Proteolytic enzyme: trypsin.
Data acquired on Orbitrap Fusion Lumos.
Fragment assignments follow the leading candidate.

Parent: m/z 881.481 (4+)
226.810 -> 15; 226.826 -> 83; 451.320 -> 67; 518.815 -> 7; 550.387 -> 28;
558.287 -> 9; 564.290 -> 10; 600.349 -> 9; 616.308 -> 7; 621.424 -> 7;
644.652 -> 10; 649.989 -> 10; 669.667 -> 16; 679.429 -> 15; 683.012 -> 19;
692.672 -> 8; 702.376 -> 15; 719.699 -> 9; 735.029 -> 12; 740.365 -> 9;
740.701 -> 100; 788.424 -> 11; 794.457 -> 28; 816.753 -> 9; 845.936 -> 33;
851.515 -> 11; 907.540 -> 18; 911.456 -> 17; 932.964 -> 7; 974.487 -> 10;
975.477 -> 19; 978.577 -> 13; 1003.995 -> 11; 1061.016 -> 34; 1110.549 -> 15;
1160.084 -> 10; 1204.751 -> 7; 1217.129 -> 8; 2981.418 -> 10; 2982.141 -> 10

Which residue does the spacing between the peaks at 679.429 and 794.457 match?
Spacing 115.028 -> aspartate (D), residue mass 115.027.

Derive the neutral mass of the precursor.
3521.895 Da, obtained as 4 × (m/z − 1.00728).

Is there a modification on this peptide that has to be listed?
Yes, record a TMTpro tag on the N-terminus, a TMTpro tag on K2, oxidation on M7 and a TMTpro tag on K24.

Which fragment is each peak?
{"451.320": "y1", "518.815": "b4(2+)", "550.387": "y2", "600.349": "b5(2+)", "679.429": "y3", "702.376": "b7(2+)", "788.424": "b9(2+)", "794.457": "y4", "845.936": "b10(2+)", "851.515": "y13(2+)", "907.540": "y5", "911.456": "b11(2+)", "975.477": "b12(2+)", "978.577": "y6", "1003.995": "b13(2+)", "1061.016": "b14(2+)", "1110.549": "b15(2+)", "1160.084": "b16(2+)", "1204.751": "y8"}

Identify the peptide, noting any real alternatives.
{"(tmtpro)-DK(tmtpro)PSYGM(ox)ATDMQGNVVLLALDEVK(tmtpro)": "secure, 99%"}